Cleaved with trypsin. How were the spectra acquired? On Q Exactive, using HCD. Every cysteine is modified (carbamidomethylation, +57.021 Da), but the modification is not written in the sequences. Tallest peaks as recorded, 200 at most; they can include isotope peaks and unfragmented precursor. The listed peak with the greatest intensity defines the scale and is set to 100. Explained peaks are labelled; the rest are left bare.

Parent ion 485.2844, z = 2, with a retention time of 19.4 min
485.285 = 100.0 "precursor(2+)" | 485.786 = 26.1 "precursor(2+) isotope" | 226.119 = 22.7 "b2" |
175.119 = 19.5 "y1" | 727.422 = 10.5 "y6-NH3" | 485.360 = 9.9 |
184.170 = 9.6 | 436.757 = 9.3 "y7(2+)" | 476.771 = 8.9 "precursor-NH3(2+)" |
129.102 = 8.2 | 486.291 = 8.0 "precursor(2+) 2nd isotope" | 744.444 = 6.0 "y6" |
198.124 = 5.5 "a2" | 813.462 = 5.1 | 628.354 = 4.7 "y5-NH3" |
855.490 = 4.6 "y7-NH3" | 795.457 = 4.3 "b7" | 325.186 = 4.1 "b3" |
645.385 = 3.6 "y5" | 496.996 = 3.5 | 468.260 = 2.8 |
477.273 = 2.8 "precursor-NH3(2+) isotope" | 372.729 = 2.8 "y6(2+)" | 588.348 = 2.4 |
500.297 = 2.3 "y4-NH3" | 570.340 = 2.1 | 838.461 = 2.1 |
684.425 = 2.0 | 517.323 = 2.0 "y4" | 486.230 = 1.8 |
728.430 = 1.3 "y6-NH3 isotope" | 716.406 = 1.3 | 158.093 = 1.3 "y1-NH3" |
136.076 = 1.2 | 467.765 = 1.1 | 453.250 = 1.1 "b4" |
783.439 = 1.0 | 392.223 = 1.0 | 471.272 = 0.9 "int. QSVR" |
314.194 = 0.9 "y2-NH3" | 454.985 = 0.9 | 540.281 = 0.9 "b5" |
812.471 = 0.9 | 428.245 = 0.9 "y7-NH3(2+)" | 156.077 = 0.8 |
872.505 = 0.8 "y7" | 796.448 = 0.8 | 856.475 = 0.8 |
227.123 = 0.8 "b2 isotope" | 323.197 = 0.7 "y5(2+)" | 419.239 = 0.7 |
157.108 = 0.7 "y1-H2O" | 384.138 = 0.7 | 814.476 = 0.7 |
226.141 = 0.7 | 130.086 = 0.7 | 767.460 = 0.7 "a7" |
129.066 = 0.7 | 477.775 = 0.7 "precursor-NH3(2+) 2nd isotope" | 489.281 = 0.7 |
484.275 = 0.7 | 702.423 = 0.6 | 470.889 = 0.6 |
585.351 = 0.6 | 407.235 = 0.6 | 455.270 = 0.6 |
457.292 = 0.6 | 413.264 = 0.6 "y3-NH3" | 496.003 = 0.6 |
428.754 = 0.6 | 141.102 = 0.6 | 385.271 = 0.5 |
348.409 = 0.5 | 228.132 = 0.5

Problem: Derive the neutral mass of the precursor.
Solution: Multiplying (m/z − 1.00728) by 2 gives a neutral mass of 968.554 Da.

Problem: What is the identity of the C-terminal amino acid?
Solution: Arginine (R)

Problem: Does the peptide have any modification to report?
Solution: None.

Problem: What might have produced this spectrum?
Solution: PQVQSVRR (prob. 0.99)

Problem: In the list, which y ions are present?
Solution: y1, y4, y5, y6 and y7.

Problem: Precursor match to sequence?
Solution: Computed m/z 485.2831, giving +2.8 ppm error.

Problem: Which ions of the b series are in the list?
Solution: b2, b3, b4, b5 and b7.